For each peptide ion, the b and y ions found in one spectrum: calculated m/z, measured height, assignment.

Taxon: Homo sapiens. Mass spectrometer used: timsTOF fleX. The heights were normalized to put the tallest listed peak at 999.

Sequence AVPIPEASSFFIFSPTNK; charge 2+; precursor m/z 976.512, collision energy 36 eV
268.166 656 b3
381.250 999 b4
459.256 281 y4
546.288 427 y5
607.345 645 b6
678.382 562 b7
693.357 614 y6
999.515 208 b10
1100.578 229 y9
1187.609 104 y10
1274.642 94 y11

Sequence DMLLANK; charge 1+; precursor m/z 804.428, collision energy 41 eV
247.075 572 b2
261.156 580 y2
332.193 743 y3
360.159 990 b3
445.277 717 y4
473.243 999 b4
544.280 717 b5
558.361 393 y5
689.401 444 y6

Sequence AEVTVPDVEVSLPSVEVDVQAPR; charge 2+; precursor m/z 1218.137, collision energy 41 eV
940.462 999 b9
1039.531 575 b10
1126.563 787 b11
1196.627 651 y11
1396.743 893 y13

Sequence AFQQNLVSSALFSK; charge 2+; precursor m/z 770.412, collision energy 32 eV
219.113 421 b2
234.145 489 y2
347.171 700 b3
381.213 714 y3
475.230 605 b4
494.297 734 y4
565.334 462 y5
589.273 564 b5
652.366 700 y6
702.357 408 b6
739.398 353 y7
801.425 489 b7
838.467 999 y8
888.457 476 b8
951.551 530 y9
1046.526 299 b10
1065.594 150 y10
1159.611 333 b11
1193.652 333 y11
1306.679 421 b12
1321.711 136 y12

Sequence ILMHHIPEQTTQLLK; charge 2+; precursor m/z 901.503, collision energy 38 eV
495.275 423 b4
632.334 864 b5
745.418 999 b6
971.513 307 b8
1057.589 807 y9
1200.619 317 b10

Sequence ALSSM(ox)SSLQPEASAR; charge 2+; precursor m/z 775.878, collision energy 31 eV
333.188 105 y3
404.225 999 y4
506.228 379 b5
593.260 494 b6
630.321 505 y6
758.379 620 y7
793.376 988 b8
871.463 442 y8
921.435 589 b9
958.495 894 y9
1045.527 589 y10
1147.530 431 b11
1279.595 620 y12

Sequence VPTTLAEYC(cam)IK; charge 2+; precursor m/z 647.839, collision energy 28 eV
298.176 999 b3
399.224 453 b4
583.291 504 y4
712.333 395 y5
712.388 369 b7
783.371 688 y6
875.451 781 b8
896.455 420 y7
997.502 957 y8
1098.550 218 y9
1195.603 378 y10

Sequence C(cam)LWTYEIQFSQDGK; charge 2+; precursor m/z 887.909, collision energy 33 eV
274.122 714 b2
460.201 816 b3
534.252 816 y5
561.249 683 b4
681.320 744 y6
724.312 347 b5
809.379 581 y7
853.355 662 b6
922.463 102 y8
966.439 92 b7
1051.505 999 y9
1214.569 92 y10
1315.616 918 y11

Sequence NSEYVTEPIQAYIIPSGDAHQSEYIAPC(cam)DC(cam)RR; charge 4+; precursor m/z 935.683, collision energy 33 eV
331.125 821 b3
494.188 611 b4
593.257 675 b5
694.304 229 b6
823.347 350 b7
967.915 503 y16^2+
1059.958 999 y18^2+
1116.500 426 y19^2+
1232.579 312 b11
1290.092 293 y22^2+
1395.643 522 b12

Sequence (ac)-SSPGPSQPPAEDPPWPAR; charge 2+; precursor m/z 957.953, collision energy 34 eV
683.299 999 b7
723.394 740 y6
838.421 296 y7
1135.553 469 y10
1192.512 382 b12
1232.606 173 y11